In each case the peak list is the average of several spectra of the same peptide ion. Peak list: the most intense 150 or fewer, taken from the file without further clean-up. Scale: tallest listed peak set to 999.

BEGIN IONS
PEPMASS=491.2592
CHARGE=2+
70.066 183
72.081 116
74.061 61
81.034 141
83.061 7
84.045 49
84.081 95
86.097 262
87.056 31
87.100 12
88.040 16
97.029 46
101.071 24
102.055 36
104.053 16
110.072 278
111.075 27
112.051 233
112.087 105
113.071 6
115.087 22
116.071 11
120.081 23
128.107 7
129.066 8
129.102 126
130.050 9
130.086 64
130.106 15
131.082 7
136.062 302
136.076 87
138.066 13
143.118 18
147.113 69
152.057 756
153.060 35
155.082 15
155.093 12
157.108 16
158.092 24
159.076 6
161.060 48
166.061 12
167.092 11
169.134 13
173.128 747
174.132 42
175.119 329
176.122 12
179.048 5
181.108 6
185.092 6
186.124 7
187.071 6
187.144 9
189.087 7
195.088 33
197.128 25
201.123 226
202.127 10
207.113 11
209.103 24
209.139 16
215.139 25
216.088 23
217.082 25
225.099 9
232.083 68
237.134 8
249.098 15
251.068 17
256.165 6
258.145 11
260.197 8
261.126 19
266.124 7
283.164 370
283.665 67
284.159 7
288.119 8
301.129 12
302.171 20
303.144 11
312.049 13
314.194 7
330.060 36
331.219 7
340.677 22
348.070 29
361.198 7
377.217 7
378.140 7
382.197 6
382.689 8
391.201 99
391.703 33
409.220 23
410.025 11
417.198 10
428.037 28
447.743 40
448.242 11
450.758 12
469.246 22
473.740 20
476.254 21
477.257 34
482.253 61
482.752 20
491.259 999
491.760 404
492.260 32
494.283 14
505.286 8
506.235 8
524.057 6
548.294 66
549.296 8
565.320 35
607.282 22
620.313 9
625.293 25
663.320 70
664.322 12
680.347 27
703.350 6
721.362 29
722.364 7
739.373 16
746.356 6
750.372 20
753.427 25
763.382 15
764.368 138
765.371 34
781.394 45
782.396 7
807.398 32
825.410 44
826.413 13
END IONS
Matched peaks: 175.119 (y_1); 331.219 (y_2); 494.283 (y_3); 565.320 (y_4); 283.164 (y_4++); 680.347 (y_5); 340.677 (y_5++); 781.394 (y_6); 391.201 (y_6++); 447.743 (y_7++); 201.123 (b_2); 302.171 (b_3); 417.198 (b_4); 807.398 (b_7); 157.108 (y_1-H2O); 158.092 (y_1-NH3); 314.194 (y_2-NH3); 477.257 (y_3-NH3); 548.294 (y_4-NH3); 663.320 (y_5-NH3); 763.382 (y_6-H2O); 764.368 (y_6-NH3); 382.197 (y_6-H2O++); 382.689 (y_6-NH3++); 284.159 (b_3-H2O); 173.128 (a_2); 482.253 (precursor-H2O++); 491.259 (precursor++); 159.076 (int. DA-CO); 187.071 (int. DA); 187.144 (int. LT-CO); 189.087 (int. TD-CO); 197.128 (int. LT-H2O); 215.139 (int. LT); 217.082 (int. TD); 288.119 (int. TDA); 506.235 (int. DAYR); 74.061 (Imm-T); 86.097 (Imm-L/I); 88.040 (Imm-D); 112.087 (Imm-R-NH3); 136.076 (Imm-Y); 87.100 (Imm-L/I M+1); 174.132 (a_2 M+1); 176.122 (y_1 M+1); 202.127 (b_2 M+1); 283.665 (y_4++ M+1); 391.703 (y_6++ M+1); 448.242 (y_7++ M+1); 482.752 (precursor-H2O++ M+1); 491.760 (precursor++ M+1); 492.260 (precursor++ M+2); 549.296 (y_4-NH3 M+1); 664.322 (y_5-NH3 M+1); 765.371 (y_6-NH3 M+1); 782.396 (y_6 M+1)
Best match: SLTDAYRR
Estimated confidence: 99%
Runners-up: n/a
Calculated monoisotopic mass: 980.5039 Da
Intensity explained: 57%
Cleavages seen: 7 of 7
Order not shown by the fragments: none

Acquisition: Biological source: Escherichia coli. These are HCD spectra.